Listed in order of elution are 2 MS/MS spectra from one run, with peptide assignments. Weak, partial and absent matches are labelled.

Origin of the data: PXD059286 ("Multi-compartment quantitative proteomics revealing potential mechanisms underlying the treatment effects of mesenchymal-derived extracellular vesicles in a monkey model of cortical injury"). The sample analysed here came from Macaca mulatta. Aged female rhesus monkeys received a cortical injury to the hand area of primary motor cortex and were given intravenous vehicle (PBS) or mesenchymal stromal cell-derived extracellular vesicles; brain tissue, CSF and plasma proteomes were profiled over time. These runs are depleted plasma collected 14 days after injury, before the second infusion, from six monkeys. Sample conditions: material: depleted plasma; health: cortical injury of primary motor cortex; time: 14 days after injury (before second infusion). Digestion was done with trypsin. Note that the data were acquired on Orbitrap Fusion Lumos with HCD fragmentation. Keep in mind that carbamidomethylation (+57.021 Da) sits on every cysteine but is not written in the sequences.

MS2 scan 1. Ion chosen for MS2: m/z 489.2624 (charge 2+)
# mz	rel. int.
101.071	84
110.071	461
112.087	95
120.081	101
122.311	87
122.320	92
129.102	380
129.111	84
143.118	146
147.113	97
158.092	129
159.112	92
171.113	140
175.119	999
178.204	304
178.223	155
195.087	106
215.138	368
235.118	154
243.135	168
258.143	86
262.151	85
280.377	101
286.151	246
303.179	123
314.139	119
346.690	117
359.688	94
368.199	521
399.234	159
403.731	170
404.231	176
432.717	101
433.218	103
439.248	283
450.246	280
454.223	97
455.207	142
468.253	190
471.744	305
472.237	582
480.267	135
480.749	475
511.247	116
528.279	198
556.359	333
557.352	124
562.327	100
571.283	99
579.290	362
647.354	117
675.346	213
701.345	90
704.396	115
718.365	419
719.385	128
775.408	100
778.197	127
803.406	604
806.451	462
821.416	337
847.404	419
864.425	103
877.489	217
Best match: LEREFQR
Certainty: fairly high
Alternative assignments: none found
Molecular formula: C42H68N14O13; Theoretical neutral mass: 976.5090 Da
Matched peaks: 101.071 -> immonium Q, 112.087 -> immonium R-17, 120.081 -> immonium F, 158.092 -> y1-17, 175.119 -> y1, 215.138 -> a2, 243.135 -> b2, 286.151 -> y2-17, 303.179 -> y2, 359.688 -> y5-17^2+, 368.199 -> y5^2+, 399.234 -> b3, 432.717 -> y6^2+, 433.218 -> y3-17, 450.246 -> y3, 480.749 -> prec-17^2+, 511.247 -> b4-17, 528.279 -> b4, 579.290 -> y4, 647.354 -> a5, 675.346 -> b5, 718.365 -> y5-17, 775.408 -> a6, 803.406 -> b6, 847.404 -> y6-17, 864.425 -> y6
Apparently also in the isolation window: VASYGVKPR (2+), giving 171.113 -> b2, 258.143 -> b3, 556.359 -> y5, 806.451 -> y7, 877.489 -> y8

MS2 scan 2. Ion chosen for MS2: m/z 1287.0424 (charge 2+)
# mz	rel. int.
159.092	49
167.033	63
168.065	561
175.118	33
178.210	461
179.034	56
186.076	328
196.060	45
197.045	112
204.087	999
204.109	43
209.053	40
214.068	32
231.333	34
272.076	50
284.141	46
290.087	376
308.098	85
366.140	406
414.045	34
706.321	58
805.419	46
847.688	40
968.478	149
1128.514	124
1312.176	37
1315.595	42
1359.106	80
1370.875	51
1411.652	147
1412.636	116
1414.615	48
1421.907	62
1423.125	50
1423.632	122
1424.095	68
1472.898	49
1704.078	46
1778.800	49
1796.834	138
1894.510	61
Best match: no peptide assigned